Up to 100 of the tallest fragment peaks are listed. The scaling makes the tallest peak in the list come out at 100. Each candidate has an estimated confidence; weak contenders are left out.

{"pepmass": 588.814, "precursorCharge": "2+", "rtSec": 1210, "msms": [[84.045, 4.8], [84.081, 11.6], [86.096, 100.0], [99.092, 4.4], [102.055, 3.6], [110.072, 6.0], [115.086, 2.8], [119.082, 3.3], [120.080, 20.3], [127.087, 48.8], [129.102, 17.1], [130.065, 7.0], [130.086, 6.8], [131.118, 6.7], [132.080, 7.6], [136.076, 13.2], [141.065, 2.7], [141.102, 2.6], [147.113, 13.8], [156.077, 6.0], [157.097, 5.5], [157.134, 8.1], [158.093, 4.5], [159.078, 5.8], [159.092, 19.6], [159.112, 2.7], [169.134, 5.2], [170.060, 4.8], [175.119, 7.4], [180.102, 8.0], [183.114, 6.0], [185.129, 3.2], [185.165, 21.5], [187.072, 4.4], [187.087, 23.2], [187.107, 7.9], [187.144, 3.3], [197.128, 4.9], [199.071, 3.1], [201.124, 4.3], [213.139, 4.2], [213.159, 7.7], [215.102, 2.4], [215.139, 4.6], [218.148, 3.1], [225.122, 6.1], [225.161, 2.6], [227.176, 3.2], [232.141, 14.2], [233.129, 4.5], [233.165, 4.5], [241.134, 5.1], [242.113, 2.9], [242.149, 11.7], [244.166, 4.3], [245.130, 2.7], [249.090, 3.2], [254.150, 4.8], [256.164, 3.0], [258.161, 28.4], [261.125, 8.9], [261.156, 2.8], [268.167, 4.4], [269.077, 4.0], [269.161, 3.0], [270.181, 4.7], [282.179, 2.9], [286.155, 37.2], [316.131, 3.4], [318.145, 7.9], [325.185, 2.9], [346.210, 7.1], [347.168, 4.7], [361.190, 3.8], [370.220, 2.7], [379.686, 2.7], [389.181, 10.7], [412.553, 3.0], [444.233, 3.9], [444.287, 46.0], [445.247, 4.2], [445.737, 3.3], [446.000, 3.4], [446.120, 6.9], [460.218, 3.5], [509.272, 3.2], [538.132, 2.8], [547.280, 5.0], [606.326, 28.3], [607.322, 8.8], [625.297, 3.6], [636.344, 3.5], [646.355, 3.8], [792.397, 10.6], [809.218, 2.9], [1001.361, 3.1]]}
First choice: VWVWPYGAAK
Certainty: near certain
Modifications: none; Formula: C60H81N13O12; Monoisotopic mass: 1175.6128 Da; Intensity explained: 27%; Bonds covered: 7 of 9; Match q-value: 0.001; Order not fixed by the main ion series: V1-W2, G7-A8
Annotated peaks:
- 286.155: b2
- 258.161: a2
- 606.326: y6
- 159.092: imm. W
- 129.102: y1-H2O
- 147.113: y1
- 136.076: imm. Y
- 84.081: imm. K-NH3
- 389.181: internal PYGA
- 792.397: y7
- 318.145: internal PYG
- 346.210: y4
- 130.086: y1-NH3
- 201.124: y2-NH3
- 460.218: internal PYGAA
- 509.272: y5
- 218.148: y2

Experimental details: Peptides were generated by digestion with trypsin. Instrument: Q Exactive; fragmentation: HCD.